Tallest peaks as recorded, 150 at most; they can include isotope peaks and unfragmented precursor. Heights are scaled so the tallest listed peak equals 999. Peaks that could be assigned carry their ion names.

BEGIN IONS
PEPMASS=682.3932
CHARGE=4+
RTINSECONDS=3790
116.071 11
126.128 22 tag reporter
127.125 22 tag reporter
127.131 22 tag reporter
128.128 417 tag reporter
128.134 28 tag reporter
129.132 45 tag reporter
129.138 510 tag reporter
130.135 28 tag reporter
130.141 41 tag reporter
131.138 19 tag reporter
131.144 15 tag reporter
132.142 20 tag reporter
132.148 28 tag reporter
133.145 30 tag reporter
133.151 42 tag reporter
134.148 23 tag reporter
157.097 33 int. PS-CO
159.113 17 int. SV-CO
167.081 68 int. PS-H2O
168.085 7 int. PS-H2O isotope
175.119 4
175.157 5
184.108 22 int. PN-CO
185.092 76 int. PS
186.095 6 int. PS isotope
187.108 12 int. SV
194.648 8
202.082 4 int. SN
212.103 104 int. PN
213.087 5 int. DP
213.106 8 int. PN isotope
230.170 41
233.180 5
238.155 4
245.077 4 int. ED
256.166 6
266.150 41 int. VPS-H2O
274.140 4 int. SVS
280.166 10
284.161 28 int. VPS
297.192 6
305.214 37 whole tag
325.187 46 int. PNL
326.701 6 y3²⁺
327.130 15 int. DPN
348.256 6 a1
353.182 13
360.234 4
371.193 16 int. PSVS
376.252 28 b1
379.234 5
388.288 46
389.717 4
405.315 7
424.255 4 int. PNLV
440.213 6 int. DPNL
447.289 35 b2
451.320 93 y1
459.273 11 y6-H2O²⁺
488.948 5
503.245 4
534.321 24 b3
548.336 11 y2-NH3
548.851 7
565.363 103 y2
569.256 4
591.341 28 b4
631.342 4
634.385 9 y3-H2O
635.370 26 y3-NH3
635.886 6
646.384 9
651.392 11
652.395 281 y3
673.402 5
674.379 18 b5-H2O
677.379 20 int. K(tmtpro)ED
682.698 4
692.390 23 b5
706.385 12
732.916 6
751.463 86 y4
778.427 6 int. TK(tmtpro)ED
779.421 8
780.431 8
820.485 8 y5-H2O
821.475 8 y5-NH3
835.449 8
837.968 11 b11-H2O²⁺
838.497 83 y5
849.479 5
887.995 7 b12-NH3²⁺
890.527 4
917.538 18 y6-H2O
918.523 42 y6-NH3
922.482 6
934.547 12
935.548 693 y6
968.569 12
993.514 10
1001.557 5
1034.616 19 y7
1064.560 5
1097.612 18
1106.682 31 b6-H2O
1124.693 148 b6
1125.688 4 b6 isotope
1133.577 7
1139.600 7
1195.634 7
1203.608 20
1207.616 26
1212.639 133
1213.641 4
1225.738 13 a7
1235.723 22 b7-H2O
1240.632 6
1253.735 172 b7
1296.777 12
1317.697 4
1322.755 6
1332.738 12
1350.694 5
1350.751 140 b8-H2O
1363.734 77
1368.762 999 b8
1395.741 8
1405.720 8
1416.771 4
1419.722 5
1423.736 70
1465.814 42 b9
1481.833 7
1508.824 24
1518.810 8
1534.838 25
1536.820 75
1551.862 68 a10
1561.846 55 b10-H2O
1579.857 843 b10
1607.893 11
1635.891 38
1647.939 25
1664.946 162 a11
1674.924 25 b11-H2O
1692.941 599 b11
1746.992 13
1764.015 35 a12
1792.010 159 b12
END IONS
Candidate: (tmtpro)-AASGTK(tmtpro)EDPNLVPSVSNK(tmtpro)
Confidence: almost certain
PTMs: a TMTpro tag on the N-terminus, a TMTpro tag on K6 and a TMTpro tag on K18
Mass error: +0.2 ppm
Intensity explained: 88%
Taxon: Rattus norvegicus
Measured neutral mass: 2725.544 Da

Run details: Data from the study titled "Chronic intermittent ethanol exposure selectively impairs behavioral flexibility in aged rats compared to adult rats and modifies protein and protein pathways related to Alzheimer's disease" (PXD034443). organism=Rattus norvegicus. The sample: material: hippocampus; time: young adult (8 weeks old at start); tmt mix: ethanol gavage and water gavage rats; fraction: 5. Protein cleavage by trypsin. Data acquired on Q Exactive HF.